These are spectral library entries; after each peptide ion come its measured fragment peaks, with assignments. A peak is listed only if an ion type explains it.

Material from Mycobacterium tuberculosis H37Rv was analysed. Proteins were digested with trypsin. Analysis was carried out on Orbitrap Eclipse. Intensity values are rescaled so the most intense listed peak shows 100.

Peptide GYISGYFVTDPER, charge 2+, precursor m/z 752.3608
136.076 24 immonium Y
175.119 90 y1
193.097 39 a2
384.190 17 y3-NH3
401.215 100 y3
617.289 17 y5
716.361 28 y6
863.425 38 y7
1083.511 32 y9
1170.540 66 y10
Confidence in the match: 0.99